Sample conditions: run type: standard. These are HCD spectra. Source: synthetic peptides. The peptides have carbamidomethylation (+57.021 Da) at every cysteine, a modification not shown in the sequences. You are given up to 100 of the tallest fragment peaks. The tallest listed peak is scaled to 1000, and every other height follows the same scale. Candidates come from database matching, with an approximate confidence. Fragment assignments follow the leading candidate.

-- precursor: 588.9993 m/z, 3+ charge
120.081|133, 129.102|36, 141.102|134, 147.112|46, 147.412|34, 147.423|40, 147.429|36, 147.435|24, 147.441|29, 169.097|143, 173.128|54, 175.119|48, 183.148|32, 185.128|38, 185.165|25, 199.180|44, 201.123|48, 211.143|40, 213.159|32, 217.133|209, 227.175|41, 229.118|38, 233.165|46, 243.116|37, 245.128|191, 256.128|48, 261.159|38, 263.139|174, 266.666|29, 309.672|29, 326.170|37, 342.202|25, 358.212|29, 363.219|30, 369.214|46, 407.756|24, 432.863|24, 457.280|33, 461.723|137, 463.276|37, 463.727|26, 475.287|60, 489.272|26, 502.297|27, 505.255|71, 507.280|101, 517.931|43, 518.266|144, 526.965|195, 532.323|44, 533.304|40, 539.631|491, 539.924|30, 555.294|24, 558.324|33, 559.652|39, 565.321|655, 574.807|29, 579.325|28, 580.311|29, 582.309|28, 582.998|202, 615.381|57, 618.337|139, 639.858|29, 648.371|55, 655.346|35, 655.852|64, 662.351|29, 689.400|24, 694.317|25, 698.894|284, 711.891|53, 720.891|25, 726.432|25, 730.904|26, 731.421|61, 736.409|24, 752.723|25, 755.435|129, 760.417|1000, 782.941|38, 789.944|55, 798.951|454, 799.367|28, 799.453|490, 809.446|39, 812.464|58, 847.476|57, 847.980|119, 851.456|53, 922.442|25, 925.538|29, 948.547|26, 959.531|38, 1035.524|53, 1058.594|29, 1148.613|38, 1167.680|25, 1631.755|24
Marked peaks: y(1)-H2O (129.102) | a(2) (141.102) | y(1) (147.112) | b(2) (169.097) | y(4)-NH3(2+) (201.123) | b(3) (256.128) | y(7)(2+) (363.219) | b(4) (369.214) | y(5)-H2O (457.280) | y(9)(2+) (463.276) | y(5) (475.287) | y(16)(3+) (565.321) | b(6)-H2O (580.311) | precursor-H2O(3+) (582.998) | y(12)-NH3(2+) (639.858) | y(12)(2+) (648.371) | y(13)(2+) (698.894) | b(14)(2+) (730.904) | y(14)(2+) (755.435) | y(15)-H2O(2+) (789.944) | y(15)(2+) (798.951) | y(15)(2+) M+1 (799.453) | y(8) (812.464) | y(16)(2+) (847.476) | y(9) (925.538) | y(11) (1167.680)
Plausible peptides:
* APSLTQEILSHLGLASK (prob. 99%)
Chemical formula: C78H133N21O25
Explained intensity: 38%
Backbone bonds with an ion: 12 of 16